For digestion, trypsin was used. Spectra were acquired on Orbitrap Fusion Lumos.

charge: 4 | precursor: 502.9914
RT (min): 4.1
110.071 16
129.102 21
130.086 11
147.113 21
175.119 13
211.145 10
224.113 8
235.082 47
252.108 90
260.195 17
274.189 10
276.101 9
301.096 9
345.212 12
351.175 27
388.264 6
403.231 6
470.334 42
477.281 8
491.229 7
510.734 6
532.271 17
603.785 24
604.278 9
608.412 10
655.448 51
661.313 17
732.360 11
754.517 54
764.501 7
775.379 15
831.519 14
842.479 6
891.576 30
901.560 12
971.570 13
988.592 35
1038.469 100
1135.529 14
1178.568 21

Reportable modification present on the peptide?
No modification to report.

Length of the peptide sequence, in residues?
Peptide length = 21 residues.

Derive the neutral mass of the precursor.
Subtract 1.00728 from the m/z and multiply the result by 4: 2007.936 Da.

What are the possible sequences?
TGSRPSSHGGGGPAAAEEEVR
Posterior probability: 0.99

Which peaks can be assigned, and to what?
1038.469 -> b(12)+; 252.108 -> int. HGG; 603.785 -> b(14)++; 661.313 -> y(5)+; 532.271 -> y(4)+; 110.071 -> Imm-H; 1135.529 -> b(13)+; 175.119 -> y(1)+; 732.360 -> y(6)+; 274.189 -> y(2)+; 491.229 -> b(11)++; 510.734 -> b(12)-H2O++; 403.231 -> y(3)+

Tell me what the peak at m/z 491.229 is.
The signal at m/z 491.229 is annotated b(11)++: the first 11 residues (TGSRPSSHGGG), charge 2+.

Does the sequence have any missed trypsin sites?
No missed cleavages.